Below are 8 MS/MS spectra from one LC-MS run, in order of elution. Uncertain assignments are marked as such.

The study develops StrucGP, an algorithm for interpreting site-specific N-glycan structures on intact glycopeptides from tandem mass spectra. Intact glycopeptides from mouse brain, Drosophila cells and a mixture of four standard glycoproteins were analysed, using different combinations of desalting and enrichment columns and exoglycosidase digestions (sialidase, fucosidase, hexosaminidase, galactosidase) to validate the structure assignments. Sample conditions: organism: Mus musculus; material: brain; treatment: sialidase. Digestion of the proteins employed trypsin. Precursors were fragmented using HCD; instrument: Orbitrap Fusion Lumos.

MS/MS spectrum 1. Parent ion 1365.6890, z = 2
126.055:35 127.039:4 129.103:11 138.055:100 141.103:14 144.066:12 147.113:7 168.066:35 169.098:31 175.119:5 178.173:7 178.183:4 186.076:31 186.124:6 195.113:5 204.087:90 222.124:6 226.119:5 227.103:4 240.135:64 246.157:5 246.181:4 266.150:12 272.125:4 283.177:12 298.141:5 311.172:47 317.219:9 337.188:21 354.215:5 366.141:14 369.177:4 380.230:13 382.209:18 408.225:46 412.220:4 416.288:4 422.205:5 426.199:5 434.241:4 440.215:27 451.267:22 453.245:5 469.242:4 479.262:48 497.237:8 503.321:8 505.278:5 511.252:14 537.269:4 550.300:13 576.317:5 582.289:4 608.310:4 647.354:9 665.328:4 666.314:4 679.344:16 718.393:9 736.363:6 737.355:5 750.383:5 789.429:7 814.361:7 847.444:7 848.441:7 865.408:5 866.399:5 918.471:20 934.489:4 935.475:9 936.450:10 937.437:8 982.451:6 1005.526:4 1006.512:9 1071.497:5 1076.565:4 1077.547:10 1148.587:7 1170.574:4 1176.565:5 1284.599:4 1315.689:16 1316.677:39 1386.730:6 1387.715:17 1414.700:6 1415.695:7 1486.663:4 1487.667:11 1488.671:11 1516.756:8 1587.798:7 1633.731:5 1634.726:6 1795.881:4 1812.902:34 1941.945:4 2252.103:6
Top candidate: APAPAAPAAAEPQAEAPAAAASSEQ[+0.9840]SVAVK 95%
Modifications: deamidation on Q25
Chemical formula: C117H188N32O43
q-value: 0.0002
Protein: Brain acid soluble protein 1 (Basp1, Q91XV3)
Location: 196-225
Species: Mus musculus
Observed mass: 2729.363 Da
Explained peaks: 129.10 = y1-H2O, 141.10 = a2, 147.11 = y1, 169.10 = b2, 222.12 = b3-H2O, 240.14 = b3, 246.18 = y2, 266.15 = int PAP, 272.13 = int AAE, 298.14 = int AEP, 311.17 = int APAA, 317.22 = y3, 337.19 = b4, 369.18 = int AAEP, 380.23 = a5, 382.21 = int PAAAA, 408.23 = b5, 416.29 = y4, 426.20 = int AEPQ, 440.22 = int PAAAE, 451.27 = a6, 469.24 = int PAAAAS, 479.26 = b6, 497.24 = int PQAEA, 503.32 = y5, 505.28 = int PAPAAP, 537.27 = int PAAAEP, 576.32 = b7, 647.35 = b8, 718.39 = b9, 789.43 = b10, 848.44 = y8, 918.47 = b11, 935.48 = y9, 1006.51 = y10, 1077.55 = y11, 1148.59 = y12, 1316.68 = y14, 1387.72 = y15, 1414.70 = b16, 1415.70 = b16 iso1, 1516.76 = y16, 1587.80 = y17, 1812.90 = y19, 1941.95 = y20, 2252.10 = y24

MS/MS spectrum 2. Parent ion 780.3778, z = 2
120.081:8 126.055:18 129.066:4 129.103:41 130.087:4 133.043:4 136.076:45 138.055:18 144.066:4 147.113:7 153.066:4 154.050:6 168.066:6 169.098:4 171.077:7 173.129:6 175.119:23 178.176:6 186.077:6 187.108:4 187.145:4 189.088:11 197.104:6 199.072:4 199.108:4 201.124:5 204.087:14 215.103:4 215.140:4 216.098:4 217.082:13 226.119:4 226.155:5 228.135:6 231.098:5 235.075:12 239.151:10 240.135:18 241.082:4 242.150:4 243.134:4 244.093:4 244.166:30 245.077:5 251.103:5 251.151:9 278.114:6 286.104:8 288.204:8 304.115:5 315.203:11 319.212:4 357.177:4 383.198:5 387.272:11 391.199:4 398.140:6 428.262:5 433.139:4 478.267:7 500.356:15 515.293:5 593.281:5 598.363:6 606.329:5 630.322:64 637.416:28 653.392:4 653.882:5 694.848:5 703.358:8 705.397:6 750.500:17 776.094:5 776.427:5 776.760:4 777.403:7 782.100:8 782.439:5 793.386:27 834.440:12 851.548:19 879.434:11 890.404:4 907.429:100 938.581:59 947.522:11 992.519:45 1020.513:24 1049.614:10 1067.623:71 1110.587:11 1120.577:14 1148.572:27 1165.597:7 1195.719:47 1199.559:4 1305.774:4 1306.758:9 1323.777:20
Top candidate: SQSM[+15.9949]YLEVQYAPK 85%
Modifications: oxidation on M4
Chemical formula: C69H106N16O23S
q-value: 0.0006
Observed mass: 1558.741 Da
Explained peaks: 129.10 = y1-H2O, 130.09 = y1-NH3, 136.08 = imm Y, 147.11 = y1, 199.07 = b2-NH3, 216.10 = b2, 226.16 = y2-H2O, 244.17 = y2, 286.10 = b3-NH3, 315.20 = y3, 433.14 = b4-NH3, 478.27 = y4, 606.33 = y5, 705.40 = y6, 834.44 = y7, 947.52 = y8, 1110.59 = y9

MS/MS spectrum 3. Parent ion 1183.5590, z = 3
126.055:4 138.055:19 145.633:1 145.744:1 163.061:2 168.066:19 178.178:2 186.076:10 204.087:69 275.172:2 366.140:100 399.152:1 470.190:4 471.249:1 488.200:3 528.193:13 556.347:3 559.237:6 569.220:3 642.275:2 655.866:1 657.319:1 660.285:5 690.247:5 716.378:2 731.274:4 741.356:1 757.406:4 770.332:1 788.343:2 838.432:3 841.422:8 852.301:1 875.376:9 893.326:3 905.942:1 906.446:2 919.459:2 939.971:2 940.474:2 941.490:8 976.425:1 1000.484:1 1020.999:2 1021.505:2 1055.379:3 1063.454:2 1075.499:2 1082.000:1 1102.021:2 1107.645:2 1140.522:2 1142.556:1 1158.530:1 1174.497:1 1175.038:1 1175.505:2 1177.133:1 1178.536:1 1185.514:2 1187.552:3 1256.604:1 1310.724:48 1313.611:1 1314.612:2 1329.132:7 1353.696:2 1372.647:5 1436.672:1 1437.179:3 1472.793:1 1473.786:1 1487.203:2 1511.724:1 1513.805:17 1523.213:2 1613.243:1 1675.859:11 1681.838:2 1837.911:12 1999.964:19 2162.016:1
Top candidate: unknown
Observed mass: 3547.655 Da

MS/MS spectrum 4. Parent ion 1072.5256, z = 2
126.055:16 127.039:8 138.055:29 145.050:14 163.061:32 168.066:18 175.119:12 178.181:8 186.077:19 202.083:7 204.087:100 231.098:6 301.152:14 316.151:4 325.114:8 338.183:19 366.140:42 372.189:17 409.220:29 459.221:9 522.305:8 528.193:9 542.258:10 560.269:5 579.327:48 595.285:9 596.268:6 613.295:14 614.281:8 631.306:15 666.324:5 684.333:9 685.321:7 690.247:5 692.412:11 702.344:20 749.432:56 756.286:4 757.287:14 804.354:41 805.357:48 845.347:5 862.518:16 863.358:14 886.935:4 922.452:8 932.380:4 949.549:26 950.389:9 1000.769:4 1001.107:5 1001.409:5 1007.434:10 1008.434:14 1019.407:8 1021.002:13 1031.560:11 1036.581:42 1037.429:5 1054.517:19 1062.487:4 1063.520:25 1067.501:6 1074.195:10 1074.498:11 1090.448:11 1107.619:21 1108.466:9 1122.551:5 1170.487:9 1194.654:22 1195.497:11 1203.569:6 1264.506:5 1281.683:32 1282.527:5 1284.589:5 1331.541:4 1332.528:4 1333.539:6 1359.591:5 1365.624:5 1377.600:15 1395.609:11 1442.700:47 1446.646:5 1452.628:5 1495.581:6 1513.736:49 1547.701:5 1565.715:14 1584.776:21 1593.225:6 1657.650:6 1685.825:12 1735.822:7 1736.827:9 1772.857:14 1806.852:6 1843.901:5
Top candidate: not identified
Observed mass: 2143.037 Da

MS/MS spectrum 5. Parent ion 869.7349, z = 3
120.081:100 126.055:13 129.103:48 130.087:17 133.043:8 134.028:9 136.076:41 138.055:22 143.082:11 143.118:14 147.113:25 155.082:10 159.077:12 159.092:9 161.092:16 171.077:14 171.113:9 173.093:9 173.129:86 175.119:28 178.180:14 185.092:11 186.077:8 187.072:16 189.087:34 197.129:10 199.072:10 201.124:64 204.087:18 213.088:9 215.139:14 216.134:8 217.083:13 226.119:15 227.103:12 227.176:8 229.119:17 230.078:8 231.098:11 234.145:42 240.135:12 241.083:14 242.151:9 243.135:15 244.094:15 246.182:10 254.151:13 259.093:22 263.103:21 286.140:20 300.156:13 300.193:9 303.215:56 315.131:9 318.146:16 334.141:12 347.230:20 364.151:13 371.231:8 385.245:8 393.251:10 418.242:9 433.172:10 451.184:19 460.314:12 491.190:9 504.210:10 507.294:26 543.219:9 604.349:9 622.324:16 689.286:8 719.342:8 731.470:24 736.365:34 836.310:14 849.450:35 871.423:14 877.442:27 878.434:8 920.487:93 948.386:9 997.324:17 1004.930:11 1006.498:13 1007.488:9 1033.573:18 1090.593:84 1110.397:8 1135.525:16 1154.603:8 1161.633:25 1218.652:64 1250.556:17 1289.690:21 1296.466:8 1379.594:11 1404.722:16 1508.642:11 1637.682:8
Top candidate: SIVEGIIEEEEEDEEGSESVN[+0.9840]KR 99%
Modifications: deamidation on N21
Chemical formula: C106H171N27O49
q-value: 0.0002
Observed mass: 2606.183 Da
Explained peaks: 173.13 = a2, 175.12 = y1, 201.12 = b2, 300.19 = b3, 303.22 = y2, 418.24 = y3, 604.35 = y5, 877.44 = y8, 948.39 = y16²⁺, 1004.93 = y17²⁺, 1135.53 = y10, 1250.56 = y11, 1379.59 = y12, 1508.64 = y13, 1637.68 = y14

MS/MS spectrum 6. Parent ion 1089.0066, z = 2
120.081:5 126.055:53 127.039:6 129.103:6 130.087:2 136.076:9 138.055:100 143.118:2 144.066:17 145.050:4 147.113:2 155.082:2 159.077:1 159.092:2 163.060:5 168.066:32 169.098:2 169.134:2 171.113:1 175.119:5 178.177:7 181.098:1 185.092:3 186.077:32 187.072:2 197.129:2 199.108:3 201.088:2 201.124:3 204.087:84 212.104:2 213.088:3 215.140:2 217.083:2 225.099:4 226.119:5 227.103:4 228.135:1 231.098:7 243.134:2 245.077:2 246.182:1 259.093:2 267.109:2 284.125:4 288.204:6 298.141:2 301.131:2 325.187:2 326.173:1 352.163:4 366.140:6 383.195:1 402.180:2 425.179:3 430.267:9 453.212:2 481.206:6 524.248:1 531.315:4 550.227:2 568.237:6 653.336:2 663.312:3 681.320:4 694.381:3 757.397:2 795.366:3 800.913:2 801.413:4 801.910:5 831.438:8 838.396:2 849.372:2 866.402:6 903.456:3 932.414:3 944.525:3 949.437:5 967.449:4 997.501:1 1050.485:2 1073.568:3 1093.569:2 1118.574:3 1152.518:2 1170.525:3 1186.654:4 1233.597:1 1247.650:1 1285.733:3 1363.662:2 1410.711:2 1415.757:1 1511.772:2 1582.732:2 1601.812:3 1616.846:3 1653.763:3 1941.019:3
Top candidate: HSAEVAGYQ[+0.9840]DSIGQ[+0.9840]LESDLR 45%
Observed mass: 2175.999 Da
Explained peaks: 136.08 = imm Y, 175.12 = y1, 225.10 = b2, 288.20 = y2, 425.18 = b4, 524.25 = b5, 1118.57 = y10, 1233.60 = y11, 1582.73 = y14, 1653.76 = y15

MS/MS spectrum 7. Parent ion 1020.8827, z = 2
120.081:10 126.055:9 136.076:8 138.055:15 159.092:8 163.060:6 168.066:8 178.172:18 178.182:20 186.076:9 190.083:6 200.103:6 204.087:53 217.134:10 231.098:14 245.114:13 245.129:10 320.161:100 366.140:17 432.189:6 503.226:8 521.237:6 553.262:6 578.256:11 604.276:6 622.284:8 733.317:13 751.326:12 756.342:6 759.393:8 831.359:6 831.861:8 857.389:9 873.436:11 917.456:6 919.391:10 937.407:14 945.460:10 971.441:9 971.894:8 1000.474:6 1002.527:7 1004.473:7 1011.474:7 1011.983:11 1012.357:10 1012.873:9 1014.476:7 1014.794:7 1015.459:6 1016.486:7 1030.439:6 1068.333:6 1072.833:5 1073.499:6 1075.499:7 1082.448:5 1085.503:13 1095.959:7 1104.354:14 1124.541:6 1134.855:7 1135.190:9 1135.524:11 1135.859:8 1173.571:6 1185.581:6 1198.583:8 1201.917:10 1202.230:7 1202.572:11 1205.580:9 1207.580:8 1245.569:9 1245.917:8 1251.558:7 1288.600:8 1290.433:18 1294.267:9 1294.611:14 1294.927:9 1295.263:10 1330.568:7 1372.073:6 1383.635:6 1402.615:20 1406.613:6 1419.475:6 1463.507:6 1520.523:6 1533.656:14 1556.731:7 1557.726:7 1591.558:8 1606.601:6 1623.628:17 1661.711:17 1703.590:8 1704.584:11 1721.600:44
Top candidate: GQTYATEWS[+79.9663]DDESGNPFG 75%; else GQTYATEWSDDES[+79.9663]GNPFG 15%
Same sequence; the site is what is uncertain.
Observed mass: 2039.751 Da
Explained peaks for the first candidate: 120.08 = imm F, 136.08 = imm Y, 159.09 = imm W, 320.16 = y3, 432.19 = b4-H2O, 503.23 = b5-H2O, 521.24 = b5, 578.26 = y6, 604.28 = b6-H2O, 622.28 = b6, 733.32 = b7-H2O, 751.33 = b7, 919.39 = b8-H2O, 937.41 = b8, 971.89 = precursor-H3PO4²⁺, 1012.36 = precursor-NH3²⁺, 1104.35 = y10, 1290.43 = y11, 1419.48 = y12, 1463.51 = b12, 1520.52 = y13, 1591.56 = y14, 1623.63 = b15-H3PO4, 1703.59 = b15-H2O, 1704.58 = b15-NH3, 1721.60 = b15

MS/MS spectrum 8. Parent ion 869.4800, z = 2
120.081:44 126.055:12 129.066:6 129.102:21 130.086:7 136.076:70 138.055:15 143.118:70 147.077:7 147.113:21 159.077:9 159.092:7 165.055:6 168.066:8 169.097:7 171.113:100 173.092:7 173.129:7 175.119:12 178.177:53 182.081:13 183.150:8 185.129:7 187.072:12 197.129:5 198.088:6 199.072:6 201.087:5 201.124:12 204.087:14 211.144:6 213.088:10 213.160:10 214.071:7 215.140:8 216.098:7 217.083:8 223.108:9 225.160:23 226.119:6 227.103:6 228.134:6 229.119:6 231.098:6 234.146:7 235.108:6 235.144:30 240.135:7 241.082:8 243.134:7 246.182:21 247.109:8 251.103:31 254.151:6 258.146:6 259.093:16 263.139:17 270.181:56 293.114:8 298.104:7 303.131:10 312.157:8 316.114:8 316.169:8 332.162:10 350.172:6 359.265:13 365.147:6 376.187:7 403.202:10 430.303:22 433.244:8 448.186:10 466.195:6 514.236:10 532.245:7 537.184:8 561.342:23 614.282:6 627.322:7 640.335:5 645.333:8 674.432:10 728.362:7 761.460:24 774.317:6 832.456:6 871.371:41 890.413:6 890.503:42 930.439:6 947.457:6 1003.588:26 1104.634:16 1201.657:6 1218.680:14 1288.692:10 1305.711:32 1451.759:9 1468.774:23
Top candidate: AVVYSNTIQ[+0.9840]SIMAIVK 99%
Modifications: deamidation on Q9
Chemical formula: C78H132N18O24S
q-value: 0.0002
Observed mass: 1736.945 Da
Explained peaks: 129.10 = y1-H2O, 130.09 = y1-NH3, 136.08 = imm Y, 143.12 = a2, 147.11 = y1, 171.11 = b2, 173.13 = int SI-CO, 185.13 = int AI, 197.13 = int TI-H2O, 198.09 = int NT-H2O, 199.07 = int Q[+0.9840]S-H2O, 201.12 = int SI, 213.16 = int IV, 215.14 = int TI, 216.10 = int NT, 217.08 = int Q[+0.9840]S, 223.11 = int YS-CO, 235.14 = int VY-CO, 243.13 = int IQ[+0.9840], 246.18 = y2, 251.10 = int YS, 263.14 = int VY, 270.18 = b3, 303.13 = int SNT, 316.17 = int IMA, 332.16 = int SIM, 350.17 = int VYS, 359.27 = y3, 365.15 = int YSN, 403.20 = int SIMA, 430.30 = y4, 433.24 = b4, 466.20 = int YSNT, 561.34 = y5, 674.43 = y6, 761.46 = y7, 890.50 = y8, 1003.59 = y9, 1104.63 = y10, 1201.66 = y11-NH3, 1218.68 = y11, 1288.69 = y12-NH3, 1305.71 = y12, 1451.76 = y13-NH3, 1468.77 = y13